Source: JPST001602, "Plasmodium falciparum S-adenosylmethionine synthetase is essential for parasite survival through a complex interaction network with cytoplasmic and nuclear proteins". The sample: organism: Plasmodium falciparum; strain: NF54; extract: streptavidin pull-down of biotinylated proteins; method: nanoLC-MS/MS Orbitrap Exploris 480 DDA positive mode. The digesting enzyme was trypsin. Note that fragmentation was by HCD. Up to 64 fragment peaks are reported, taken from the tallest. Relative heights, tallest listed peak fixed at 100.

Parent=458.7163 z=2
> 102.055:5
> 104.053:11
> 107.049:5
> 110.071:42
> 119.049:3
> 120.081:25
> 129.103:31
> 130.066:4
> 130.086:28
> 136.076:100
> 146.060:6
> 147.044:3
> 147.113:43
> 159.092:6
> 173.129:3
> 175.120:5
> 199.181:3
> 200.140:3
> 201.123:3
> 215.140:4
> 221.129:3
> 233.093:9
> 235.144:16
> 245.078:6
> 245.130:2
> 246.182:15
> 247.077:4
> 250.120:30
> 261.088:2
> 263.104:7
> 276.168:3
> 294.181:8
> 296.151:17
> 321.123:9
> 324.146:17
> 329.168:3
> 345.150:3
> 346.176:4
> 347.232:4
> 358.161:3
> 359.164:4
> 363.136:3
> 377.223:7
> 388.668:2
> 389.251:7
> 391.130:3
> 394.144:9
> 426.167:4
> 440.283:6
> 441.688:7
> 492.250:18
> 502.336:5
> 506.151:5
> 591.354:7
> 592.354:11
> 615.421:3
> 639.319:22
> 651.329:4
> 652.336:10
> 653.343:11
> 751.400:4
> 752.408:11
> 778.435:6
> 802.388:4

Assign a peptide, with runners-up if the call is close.
NYFDMVK - 99%

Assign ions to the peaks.
imm. M 104.05, imm. F 120.08, y1-H2O 129.10, y1-NH3 130.09, imm. Y 136.08, y1 147.11, y2 246.18, int. DM 247.08, a2 250.12, b2-NH3 261.09, int. FD 263.10, y3 377.22, int. FDM 394.14, int. YFD 426.17, y4 492.25, y5 639.32, y6 802.39

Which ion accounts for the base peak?
Assignment for m/z 136.076: imm. Y, i.e. the immonium ion of tyrosine.